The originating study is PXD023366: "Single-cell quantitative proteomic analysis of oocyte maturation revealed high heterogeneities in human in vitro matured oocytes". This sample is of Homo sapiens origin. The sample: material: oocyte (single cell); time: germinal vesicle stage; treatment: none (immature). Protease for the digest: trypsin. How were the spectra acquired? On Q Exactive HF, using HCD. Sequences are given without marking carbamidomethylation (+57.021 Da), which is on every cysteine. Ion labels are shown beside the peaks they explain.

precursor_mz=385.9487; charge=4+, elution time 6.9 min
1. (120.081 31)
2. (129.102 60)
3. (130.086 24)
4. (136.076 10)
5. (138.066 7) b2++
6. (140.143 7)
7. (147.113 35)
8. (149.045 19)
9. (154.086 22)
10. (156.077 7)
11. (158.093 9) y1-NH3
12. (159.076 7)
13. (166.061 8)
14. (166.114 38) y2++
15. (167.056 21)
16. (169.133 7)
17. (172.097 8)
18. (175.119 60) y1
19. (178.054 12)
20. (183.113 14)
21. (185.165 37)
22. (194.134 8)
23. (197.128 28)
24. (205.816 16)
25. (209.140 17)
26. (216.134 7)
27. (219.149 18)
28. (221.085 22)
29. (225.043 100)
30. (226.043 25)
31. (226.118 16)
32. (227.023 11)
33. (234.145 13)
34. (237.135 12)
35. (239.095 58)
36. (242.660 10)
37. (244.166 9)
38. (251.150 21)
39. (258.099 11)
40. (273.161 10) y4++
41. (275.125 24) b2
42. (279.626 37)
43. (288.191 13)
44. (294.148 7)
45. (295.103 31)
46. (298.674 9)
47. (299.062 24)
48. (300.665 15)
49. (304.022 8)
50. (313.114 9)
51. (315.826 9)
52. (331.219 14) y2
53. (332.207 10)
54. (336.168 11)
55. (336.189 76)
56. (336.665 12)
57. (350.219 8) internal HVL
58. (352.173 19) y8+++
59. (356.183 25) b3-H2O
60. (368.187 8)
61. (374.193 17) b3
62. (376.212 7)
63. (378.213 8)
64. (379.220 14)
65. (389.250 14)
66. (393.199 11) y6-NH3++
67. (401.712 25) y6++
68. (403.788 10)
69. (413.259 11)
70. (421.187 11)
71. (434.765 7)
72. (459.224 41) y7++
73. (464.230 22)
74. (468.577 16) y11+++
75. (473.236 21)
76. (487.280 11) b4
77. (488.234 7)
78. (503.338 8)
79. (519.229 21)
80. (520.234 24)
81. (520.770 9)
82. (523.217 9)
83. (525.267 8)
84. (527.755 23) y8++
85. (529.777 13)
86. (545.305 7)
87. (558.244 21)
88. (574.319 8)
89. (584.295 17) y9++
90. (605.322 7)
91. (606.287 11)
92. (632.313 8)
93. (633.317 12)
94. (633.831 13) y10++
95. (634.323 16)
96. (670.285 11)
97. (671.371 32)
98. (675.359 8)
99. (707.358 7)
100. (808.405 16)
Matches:
1) HHVLHDQEVDRR [secure, 99%]
PTMs: none; Calculated mass: 1539.7655 Da; Error: +0.1 ppm; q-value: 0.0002; Source protein: 2-oxoglutarate dehydrogenase-like, mitochondrial (OGDHL, Q9ULD0); Residues: 674-685; Observed mass: 1539.766 Da